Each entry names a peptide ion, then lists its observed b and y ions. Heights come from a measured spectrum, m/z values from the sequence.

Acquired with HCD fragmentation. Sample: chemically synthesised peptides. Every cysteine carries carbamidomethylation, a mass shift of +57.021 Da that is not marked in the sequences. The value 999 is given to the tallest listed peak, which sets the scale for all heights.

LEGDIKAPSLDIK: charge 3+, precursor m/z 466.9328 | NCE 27
147.113	136	y(1)
243.134	414	b(2)
260.197	533	y(2)
300.155	25	b(3)
328.684	4	b(6)^2
336.700	110	y(6)^2
364.203	15	b(7)^2
372.219	26	y(7)^2
375.224	27	y(3)
415.182	136	b(4)
436.266	99	y(8)^2
456.245	3	b(9)^2
488.308	19	y(4)
492.808	268	y(9)^2
528.266	29	b(5)
550.322	38	y(10)^2
575.340	54	y(5)
578.832	999	y(11)^2
626.843	3	b(12)^2
643.354	754	y(12)^2
656.361	17	b(6)
672.393	386	y(6)
727.398	35	b(7)
743.430	334	y(7)
871.525	89	y(8)
911.483	7	b(9)
984.609	8	y(9)
1139.594	25	b(11)

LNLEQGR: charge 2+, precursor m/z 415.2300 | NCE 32
175.119	208	y(1)
228.134	540	b(2)
232.140	146	y(2)
245.124	3	y(4)^2
301.666	17	y(5)^2
341.218	26	b(3)
358.688	3	y(6)^2
360.199	943	y(3)
489.242	606	y(4)
602.326	999	y(5)
716.369	597	y(6)

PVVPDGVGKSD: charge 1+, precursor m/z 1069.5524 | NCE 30
197.128	116	b(2)
296.197	116	b(3)
349.172	50	y(3)
406.193	148	y(4)
505.262	45	y(5)
508.277	32	b(5)
562.283	196	y(6)
565.298	73	b(6)
664.366	105	b(7)
677.310	39	y(7)
774.363	999	y(8)
849.483	75	b(9)
873.431	127	y(9)
936.515	61	b(10)
972.500	25	y(10)

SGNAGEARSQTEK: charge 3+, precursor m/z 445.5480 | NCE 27
145.061	280	b(2)
147.113	101	y(1)
259.104	156	b(3)
276.155	20	y(2)
330.141	61	b(4)
372.175	12	b(8)^2
374.701	24	y(6)^2
377.203	29	y(3)
410.220	266	y(7)^2
474.741	111	y(8)^2
503.252	941	y(9)^2
538.770	963	y(10)^2
592.294	27	y(5)
595.792	999	y(11)^2
624.302	676	y(12)^2
748.395	9	y(6)
819.432	17	y(7)
948.474	23	y(8)
1005.496	36	y(9)

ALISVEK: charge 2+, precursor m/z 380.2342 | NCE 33
147.113	386	y(1)
185.128	432	b(2)
276.155	491	y(2)
375.224	259	y(3)
462.256	851	y(4)
575.340	999	y(5)
688.424	112	y(6)

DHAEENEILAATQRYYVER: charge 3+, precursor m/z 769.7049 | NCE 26
175.119	56	y(1)
253.093	705	b(2)
304.162	5	y(2)
324.130	222	b(3)
403.230	4	y(3)
453.173	91	b(4)
507.262	5	y(7)^2
526.238	4	b(9)^2
557.786	8	y(8)^2
561.757	5	b(10)^2
566.293	3	y(4)
582.215	41	b(5)
593.304	18	y(9)^2
628.823	29	y(10)^2
685.365	48	y(11)^2
696.258	15	b(6)
729.357	10	y(5)
741.907	67	y(12)^2
806.428	58	y(13)^2
825.301	35	b(7)
863.450	132	y(14)^2
871.411	5	b(15)^2
927.971	225	y(15)^2
938.385	21	b(8)
952.942	6	b(16)^2
992.492	458	y(16)^2
1002.477	6	b(17)^2
1028.011	999	y(17)^2
1051.469	11	b(9)
1066.998	19	b(18)^2
1122.506	5	b(10)

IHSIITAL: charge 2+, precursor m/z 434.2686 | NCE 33
132.102	999	y(1)
203.139	219	y(2)
251.150	377	b(2)
333.203	35	b(6)^2
338.182	371	b(3)
451.266	363	b(4)
564.350	164	b(5)
665.398	65	b(6)

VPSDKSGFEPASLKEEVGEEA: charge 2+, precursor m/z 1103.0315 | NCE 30
197.128	210	b(2)
219.098	65	y(2)
284.160	112	b(3)
348.140	46	y(3)
399.187	310	b(4)
405.162	77	y(4)
504.230	183	y(5)
527.282	505	b(5)
558.272	22	b(11)^2
601.788	34	b(12)^2
614.314	270	b(6)
633.273	77	y(6)
671.336	118	b(7)
722.378	66	b(14)^2
762.315	52	y(7)
786.899	147	b(15)^2
818.404	340	b(8)
851.420	544	b(16)^2
890.410	374	y(8)
900.954	493	b(17)^2
903.941	156	y(17)^2
947.447	999	b(9)
961.455	53	y(18)^2
993.986	352	b(19)^2
1003.494	92	y(9)
1004.971	62	y(19)^2
1044.500	140	b(10)
1053.497	455	y(20)^2
1058.508	293	b(20)^2
1090.526	153	y(10)
1115.537	158	b(11)
1202.569	135	b(12)
1258.616	652	y(12)
1315.653	205	b(13)
1387.659	121	y(13)
1443.748	111	b(14)
1534.727	41	y(14)
1572.790	52	b(15)
1591.749	76	y(15)
1678.781	90	y(16)
1701.833	45	b(16)

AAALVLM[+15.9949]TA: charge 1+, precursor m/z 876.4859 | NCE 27
143.081	14	b(2)
191.103	11	y(2)
214.119	180	b(3)
327.203	696	b(4)
338.138	249	y(3)
426.271	999	b(5)
451.222	449	y(4)
539.355	552	b(6)
550.291	139	y(5)
663.375	74	y(6)
686.391	319	b(7)
734.412	48	y(7)
787.438	159	b(8)

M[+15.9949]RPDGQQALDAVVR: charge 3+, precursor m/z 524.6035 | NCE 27
175.119	65	y(1)
274.187	74	y(2)
280.164	8	y(5)^2
304.144	83	b(2)
336.706	75	y(6)^2
351.155	341	b(6)^2
372.224	6	y(7)^2
373.256	105	y(3)
415.185	655	b(7)^2
436.253	35	y(8)^2
444.293	361	y(4)
450.703	545	b(8)^2
507.245	78	b(9)^2
516.224	83	b(4)
559.320	999	y(5)
564.759	73	b(10)^2
573.245	94	b(5)
600.277	25	b(11)^2
634.833	20	y(12)^2
649.812	11	b(12)^2
672.404	792	y(6)
701.304	363	b(6)
712.884	7	y(13)^2
743.441	528	y(7)
829.362	117	b(7)
871.500	119	y(8)
900.399	189	b(8)

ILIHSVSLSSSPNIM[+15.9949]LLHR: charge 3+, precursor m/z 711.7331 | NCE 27
175.119	260	y(1)
227.175	189	b(2)
312.178	144	y(2)
399.736	98	y(6)^2
505.284	999	y(8)^2
548.800	193	y(9)^2
635.832	116	y(11)^2
685.381	143	y(5)
735.890	159	y(13)^2
785.424	221	y(14)^2
798.465	132	y(6)
828.941	523	y(15)^2
897.470	468	y(16)^2
954.012	142	y(17)^2
1009.561	552	y(8)
1096.593	113	y(9)
1124.631	188	b(11)

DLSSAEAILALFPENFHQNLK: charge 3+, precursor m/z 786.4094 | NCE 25
147.113	31	y(1)
229.118	999	b(2)
260.197	24	y(2)
316.150	357	b(3)
374.240	56	y(3)
403.182	45	b(4)
450.738	19	y(7)^2
474.219	128	b(5)
502.298	61	y(4)
515.259	11	y(8)^2
563.786	473	y(9)^2
603.262	118	b(6)
637.320	406	y(10)^2
639.357	56	y(5)
674.299	187	b(7)
693.862	229	y(11)^2
729.380	472	y(12)^2
785.922	537	y(13)^2
786.426	596	y(6)
787.383	162	b(8)
842.464	305	y(14)^2
877.983	327	y(15)^2
900.467	79	b(9)
900.469	79	y(7)
942.504	360	y(16)^2
971.504	64	b(10)
978.023	245	y(17)^2
1021.539	258	y(18)^2
1029.511	15	y(8)
1065.055	624	y(19)^2
1084.589	17	b(11)
1126.564	561	y(9)
1231.657	6	b(12)
1273.632	255	y(10)
1386.716	90	y(11)
1457.752	62	b(14)
1457.754	62	y(12)
1570.838	32	y(13)